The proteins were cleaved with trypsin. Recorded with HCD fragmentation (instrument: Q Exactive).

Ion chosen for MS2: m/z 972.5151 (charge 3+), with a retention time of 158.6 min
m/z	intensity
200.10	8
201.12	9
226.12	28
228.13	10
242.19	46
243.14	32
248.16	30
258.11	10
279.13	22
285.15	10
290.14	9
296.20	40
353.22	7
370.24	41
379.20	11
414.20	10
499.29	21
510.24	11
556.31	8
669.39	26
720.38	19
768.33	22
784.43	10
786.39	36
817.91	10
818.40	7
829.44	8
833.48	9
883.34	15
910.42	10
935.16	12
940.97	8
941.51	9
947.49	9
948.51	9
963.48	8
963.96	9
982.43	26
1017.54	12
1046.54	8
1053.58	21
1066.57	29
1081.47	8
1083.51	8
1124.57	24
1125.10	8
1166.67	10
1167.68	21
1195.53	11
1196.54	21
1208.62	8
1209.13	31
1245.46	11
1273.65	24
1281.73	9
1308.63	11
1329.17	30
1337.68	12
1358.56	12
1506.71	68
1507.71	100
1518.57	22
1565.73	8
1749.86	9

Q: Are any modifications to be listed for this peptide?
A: Yes, modified as follows: deamidation on N12.

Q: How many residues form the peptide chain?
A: 26 residues long.

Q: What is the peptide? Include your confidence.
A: LKQEGIDVGLIN(deam)KPTLNVVDEEMMTK (very likely)

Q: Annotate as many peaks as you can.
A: y2 at 248.16, y3 at 379.20, y4 at 510.24, y6 at 768.33, y7 at 883.34, y8 at 982.43, y9 at 1081.47, y10 at 1195.53, y11 at 1308.63, y13 at 1506.71, y14^2 at 817.91, y15 at 1749.86, y19^2 at 1066.57, y22^2 at 1209.13, y23^2 at 1273.65, y24^2 at 1337.68, b2 at 242.19, b3 at 370.24, b4 at 499.29, b5 at 556.31, b6 at 669.39, b7 at 784.43, b10 at 1053.58, b11 at 1166.67, b12 at 1281.73, y24-NH3^2 at 1329.17, b3-NH3 at 353.22, internal-LN at 228.13, internal-QE at 258.11, y13 M+1 at 1507.71